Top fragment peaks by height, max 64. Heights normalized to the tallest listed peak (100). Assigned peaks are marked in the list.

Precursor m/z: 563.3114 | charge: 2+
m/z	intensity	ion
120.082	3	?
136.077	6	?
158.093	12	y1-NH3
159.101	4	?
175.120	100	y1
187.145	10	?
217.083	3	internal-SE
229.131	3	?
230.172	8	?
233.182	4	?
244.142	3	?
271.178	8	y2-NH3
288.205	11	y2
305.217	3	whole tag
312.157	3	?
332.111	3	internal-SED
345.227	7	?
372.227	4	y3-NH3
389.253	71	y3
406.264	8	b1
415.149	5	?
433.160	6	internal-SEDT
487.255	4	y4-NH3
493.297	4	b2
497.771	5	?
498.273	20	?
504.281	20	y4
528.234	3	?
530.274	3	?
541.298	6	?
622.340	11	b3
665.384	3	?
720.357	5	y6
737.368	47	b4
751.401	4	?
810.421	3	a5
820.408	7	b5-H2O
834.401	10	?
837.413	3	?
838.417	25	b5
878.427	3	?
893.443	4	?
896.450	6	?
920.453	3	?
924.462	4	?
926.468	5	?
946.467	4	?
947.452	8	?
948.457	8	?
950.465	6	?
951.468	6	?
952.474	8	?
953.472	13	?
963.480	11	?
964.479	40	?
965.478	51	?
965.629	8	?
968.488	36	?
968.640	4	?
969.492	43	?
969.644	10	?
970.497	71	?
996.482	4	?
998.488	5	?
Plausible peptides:
1. [+304.2071]-TSEDTIR (99%)
Chemical formula: C40[13C]7H81N11[15N]2O18 | Calculated monoisotopic mass: 1124.5998 Da | Backbone bonds with an ion: 6 of 6 | Source protein: Ribosome-recycling factor, mitochondrial (Mrrf, Q9D6S7) | Residues: 226-232 | Neutral mass: 1124.608 Da | Order not fixed by the main ion series: none

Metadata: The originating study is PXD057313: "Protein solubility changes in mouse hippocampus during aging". Sample origin: Mus musculus. Experimental condition: run type: fraction series; material: hippocampus; fraction: 15. Digestion was done with trypsin. The fragmentation method was HCD, and the measurements were made on Orbitrap Exploris 480.